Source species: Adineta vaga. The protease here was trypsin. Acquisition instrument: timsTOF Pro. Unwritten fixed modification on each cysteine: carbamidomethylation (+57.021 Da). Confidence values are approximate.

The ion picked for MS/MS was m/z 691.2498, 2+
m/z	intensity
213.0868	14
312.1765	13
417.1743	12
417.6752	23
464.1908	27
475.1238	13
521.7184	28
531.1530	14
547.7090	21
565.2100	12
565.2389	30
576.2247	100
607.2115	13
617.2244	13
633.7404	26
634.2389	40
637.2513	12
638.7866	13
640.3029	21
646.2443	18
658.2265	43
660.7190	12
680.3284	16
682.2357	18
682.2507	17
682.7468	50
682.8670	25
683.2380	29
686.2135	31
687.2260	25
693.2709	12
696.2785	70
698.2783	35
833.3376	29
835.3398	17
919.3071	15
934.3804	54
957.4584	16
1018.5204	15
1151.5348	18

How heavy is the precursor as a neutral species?
1380.485 Da; that is (m/z − 1.00728) times 2.

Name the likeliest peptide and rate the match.
1. DDGCTHMTCER (99%)

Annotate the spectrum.
y6++	417.1743
y3+	464.1908
b5-H2O+	531.1530
y8++	547.7090
y4+	565.2389
y9++	576.2247
y10++	633.7404
y10++ 13C	634.2389
a6+	658.2265
p-H2O++	682.2507
p-NH3++	682.7468
b6+	686.2135
y5+	696.2785
y6+	833.3376
y7+	934.3804